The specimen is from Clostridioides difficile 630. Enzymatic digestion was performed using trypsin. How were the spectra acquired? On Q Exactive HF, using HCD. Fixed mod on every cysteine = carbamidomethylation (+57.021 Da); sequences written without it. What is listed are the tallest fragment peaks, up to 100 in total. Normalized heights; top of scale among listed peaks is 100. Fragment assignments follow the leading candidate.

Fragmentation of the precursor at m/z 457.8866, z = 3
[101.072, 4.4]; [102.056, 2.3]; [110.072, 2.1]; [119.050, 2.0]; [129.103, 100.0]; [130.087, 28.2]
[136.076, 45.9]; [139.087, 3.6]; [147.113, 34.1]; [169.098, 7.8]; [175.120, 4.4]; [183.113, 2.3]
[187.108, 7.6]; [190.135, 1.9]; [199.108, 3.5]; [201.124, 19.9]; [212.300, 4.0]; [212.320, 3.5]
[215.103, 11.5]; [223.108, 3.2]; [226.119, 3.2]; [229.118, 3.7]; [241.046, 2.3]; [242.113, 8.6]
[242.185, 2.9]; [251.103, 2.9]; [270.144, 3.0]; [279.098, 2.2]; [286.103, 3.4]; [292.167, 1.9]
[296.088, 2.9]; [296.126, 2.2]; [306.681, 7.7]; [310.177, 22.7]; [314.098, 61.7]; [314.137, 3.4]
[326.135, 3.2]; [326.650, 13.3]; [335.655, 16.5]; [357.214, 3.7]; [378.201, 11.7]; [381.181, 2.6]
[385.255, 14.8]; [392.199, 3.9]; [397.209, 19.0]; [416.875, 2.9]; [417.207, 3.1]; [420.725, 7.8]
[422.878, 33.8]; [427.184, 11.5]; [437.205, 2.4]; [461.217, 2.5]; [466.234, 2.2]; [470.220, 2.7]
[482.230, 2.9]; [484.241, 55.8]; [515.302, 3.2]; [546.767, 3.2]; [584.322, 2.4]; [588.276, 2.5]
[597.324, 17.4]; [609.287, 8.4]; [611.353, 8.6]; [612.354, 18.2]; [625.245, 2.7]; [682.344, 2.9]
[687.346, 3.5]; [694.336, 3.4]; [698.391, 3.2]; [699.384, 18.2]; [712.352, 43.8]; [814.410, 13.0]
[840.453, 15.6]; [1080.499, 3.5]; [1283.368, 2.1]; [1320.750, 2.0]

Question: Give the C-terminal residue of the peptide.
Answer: The residue is lysine (K).

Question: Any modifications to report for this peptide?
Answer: Yes, the following: acetylation on the N-terminus and oxidation on M1.

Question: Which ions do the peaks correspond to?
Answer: y1-H2O (129.103), y1-NH3 (130.087), immonium Y (136.076), y1 (147.113), y3++ (199.108), y2-H2O (292.167), y2 (310.177), int. DIK (357.214), y3 (397.209), y7++ (420.725), y4-H2O (466.234), y4 (484.241), y5 (597.324), y6-H2O (694.336), y6 (712.352), y7 (840.453)

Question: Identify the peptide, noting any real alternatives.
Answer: [+42.0106]-M[+15.9949]NDIKDLSSYK, probability 99%

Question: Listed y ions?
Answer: y1, y2, y3, y4, y5, y6 and y7.

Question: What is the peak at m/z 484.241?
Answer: Assignment for m/z 484.241: y4, i.e. the last 4 residues (SSYK), charge 1+.

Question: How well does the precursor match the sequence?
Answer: The deviation from the calculated m/z of 457.8869 is -0.6 ppm.

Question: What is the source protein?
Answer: Alpha-subunit of electron transfer flavoprotein (etfA1, Q188I8), residues 1 to 11.